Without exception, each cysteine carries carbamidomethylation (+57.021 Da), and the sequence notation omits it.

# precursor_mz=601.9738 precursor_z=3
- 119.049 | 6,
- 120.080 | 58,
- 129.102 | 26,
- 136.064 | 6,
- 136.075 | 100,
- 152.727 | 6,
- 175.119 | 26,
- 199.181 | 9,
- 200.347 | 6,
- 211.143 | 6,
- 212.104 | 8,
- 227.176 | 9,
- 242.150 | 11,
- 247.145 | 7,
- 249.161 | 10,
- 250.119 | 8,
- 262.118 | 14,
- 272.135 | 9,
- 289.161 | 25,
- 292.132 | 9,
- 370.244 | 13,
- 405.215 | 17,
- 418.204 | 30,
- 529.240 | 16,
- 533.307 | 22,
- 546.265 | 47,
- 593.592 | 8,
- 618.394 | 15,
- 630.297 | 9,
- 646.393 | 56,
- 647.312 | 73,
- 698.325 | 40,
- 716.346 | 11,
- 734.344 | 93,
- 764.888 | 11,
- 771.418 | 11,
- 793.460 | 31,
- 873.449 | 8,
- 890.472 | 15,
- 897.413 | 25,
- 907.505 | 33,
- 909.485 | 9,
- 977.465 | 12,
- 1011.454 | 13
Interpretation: KLQYIFNYSTQENR
Confidence: very strong
Other possibilities: none
Mods: none
Precursor error: +2.4 ppm
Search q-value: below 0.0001
Source protein: EF hand domain-containing protein (TGME49_216620, A0A125YJZ8)
Precursor neutral mass: 1802.900 Da
Residues the ladder does not order: K1-Q3
Peak assignments:
175.119: y1
289.161: y2
418.204: y3
546.265: y4
647.312: y5
734.344: y6
897.413: y7
1011.454: y8
370.244: b3
533.307: b4
646.393: b5
793.460: b6
907.505: b7
272.135: y2-NH3
529.240: y4-NH3
890.472: b7-NH3
618.394: a5
242.150: int. LQ
262.118: int. FN
405.215: int. LQY
120.080: F immonium
136.075: Y immonium

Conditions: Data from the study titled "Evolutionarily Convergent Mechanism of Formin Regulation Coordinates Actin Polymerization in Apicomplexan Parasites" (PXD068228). The sample was obtained from Toxoplasma gondii ME49. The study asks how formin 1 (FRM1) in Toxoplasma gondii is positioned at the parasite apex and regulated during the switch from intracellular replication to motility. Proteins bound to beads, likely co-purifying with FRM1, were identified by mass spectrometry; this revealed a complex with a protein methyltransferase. Sample details: strain: ME49; extract: in-gel tryptic digest. Proteins were digested with trypsin. Spectra from Orbitrap Eclipse.